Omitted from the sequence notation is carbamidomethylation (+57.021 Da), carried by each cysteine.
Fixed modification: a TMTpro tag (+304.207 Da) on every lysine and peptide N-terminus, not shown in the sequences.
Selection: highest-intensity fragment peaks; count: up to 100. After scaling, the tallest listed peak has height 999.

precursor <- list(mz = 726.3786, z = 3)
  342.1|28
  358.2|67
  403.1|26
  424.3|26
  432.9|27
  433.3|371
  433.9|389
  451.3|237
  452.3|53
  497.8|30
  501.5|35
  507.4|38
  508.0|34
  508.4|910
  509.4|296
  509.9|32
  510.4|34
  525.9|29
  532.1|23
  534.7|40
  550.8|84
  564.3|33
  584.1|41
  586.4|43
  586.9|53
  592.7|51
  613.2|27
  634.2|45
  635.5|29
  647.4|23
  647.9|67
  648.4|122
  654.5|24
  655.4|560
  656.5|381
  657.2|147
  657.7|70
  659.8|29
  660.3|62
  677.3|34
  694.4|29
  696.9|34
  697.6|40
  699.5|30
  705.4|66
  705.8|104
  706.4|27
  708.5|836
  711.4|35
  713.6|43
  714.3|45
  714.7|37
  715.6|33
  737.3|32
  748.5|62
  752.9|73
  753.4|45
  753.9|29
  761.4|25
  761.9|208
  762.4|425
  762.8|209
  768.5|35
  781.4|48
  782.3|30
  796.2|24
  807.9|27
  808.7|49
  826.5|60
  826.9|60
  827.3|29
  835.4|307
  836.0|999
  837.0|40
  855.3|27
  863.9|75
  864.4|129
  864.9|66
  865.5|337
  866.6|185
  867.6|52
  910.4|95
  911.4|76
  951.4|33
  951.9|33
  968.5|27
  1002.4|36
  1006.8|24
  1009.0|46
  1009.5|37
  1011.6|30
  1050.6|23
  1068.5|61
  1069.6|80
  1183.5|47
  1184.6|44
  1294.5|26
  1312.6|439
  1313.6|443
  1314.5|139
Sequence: DVDFEGTDEPIFGK (0.99)
Modifications: only the fixed ones | Mass error: -2.1 ppm | Intensity explained: 43% | Bond coverage: 9 of 13 | Order not fixed by the main ion series: D1-F4, G6-T7
Interpreted peaks: y1-H2O or y5++ at 433.3; y1 at 451.3; y1 M+1 at 452.3; y2 at 508.4; y2 M+1 at 509.4; y3 at 655.4; b9++ at 657.2; b11++ at 761.9; y4 at 768.5; b4 at 781.4; b4 M+1 at 782.3; b12++ at 835.4; b13++ at 864.4; y5 at 865.5; y5 M+1 at 866.6; b5 at 910.4; b7 at 1068.5; b8 at 1183.5; b9 at 1312.6; b9 M+1 at 1313.6

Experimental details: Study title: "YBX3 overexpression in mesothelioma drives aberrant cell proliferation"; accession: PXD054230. Taxon: Homo sapiens. Protein digestion was performed with trypsin. Fragmentation: CID; instrument: Orbitrap Fusion Lumos. MS2 resolution: low (0.5 m/z tolerance).